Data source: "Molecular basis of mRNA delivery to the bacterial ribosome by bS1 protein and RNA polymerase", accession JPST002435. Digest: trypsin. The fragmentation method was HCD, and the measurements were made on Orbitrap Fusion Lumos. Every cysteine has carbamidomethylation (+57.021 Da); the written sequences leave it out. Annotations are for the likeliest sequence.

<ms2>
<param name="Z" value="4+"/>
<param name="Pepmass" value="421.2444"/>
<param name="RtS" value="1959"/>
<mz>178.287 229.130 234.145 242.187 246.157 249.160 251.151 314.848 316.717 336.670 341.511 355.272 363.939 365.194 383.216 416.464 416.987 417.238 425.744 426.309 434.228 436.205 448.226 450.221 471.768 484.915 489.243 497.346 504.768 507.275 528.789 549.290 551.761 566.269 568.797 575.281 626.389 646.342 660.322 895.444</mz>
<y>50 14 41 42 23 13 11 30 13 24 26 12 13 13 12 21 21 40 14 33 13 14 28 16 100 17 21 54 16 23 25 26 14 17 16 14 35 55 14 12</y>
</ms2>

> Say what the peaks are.
234.145 [y2+ +SK]; 436.205 [y4+ +SD]; 549.290 [y5+ +L]; 646.342 [y6+ +P]; 471.768 [y9++ +PAK]; 314.848 [y9+++]; 528.789 [y10++ +N]; 242.187 [b2+ +KL]; 355.272 [b3+ +I]; 426.309 [b4+ +A]; 497.346 [b5+ +A]; 626.389 [b6+ +E]; 416.987 [prec-NH3++++]; 417.238 [prec-NH3++++ iso1]

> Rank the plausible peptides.
KLIAAENPAKPLSDSK
Reliability: secure

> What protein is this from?
RNA polymerase sigma-54 factor (rpoN, P24255), residues 426 to 441.

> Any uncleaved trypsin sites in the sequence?
missed=1; after K1.

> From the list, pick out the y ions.
y2, y4, y5, y6, y9 and y10.

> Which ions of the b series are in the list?
b2, b3, b4, b5 and b6.